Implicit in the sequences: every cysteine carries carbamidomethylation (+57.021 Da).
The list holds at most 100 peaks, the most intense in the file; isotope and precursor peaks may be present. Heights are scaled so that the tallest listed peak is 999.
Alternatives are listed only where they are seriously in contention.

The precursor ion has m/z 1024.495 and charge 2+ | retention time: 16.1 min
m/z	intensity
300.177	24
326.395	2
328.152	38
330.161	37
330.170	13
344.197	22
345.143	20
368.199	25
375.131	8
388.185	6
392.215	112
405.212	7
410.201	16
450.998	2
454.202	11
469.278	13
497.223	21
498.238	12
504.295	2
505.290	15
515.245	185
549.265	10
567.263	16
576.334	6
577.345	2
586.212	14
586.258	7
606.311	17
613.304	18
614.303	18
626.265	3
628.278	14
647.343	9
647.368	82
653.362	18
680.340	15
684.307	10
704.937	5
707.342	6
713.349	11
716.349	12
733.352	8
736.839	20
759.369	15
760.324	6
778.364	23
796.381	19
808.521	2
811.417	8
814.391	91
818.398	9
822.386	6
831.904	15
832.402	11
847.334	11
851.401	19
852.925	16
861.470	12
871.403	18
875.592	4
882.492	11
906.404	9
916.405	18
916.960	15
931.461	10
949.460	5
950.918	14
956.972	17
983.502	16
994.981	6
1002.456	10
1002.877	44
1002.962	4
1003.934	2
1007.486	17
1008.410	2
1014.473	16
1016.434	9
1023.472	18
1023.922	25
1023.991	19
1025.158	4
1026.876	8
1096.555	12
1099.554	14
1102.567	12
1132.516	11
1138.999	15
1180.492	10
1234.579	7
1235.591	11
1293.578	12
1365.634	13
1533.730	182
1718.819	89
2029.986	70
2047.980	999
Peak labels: internal TPE (328.152) | b3 (330.170) | y4 (392.215) | y5 (505.290) | b5 (515.245) | y6 (576.334) | y7 (647.368) | b7 (713.349) | b8-H2O (796.381) | b8 (814.391) | y16-H2O^2+ (822.386) | y17-NH3^2+ (851.401) | y9 (861.470) | y12 (1234.579) | y15 (1533.730) | y17 (1718.819) | parent (2047.980)
Candidate peptides:
  SELGQPTTPEM[+15.9949]VDAALSTGK, very likely, 90%
Molecular formula: C85H142N22O34S | Theoretical neutral mass: 2046.9780 Da | Explained intensity: 64% | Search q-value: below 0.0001 | Observed mass: 2046.975 Da | Order not fixed by the main ion series: S1-L3, G4-Q5, P6-T7, P9-M11, V12-D13, S17-K20

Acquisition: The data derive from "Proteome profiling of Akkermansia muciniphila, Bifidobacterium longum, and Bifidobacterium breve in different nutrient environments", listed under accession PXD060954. The sample was prepared from Akkermansia muciniphila ATCC BAA-835. Sample conditions: strain: ATCC BAA-835; treatment: monoculture; medium: BHI base medium; material: cell pellet; time: 24 h. Proteolysis: trypsin. The experiment used timsTOF Pro as its mass spectrometer.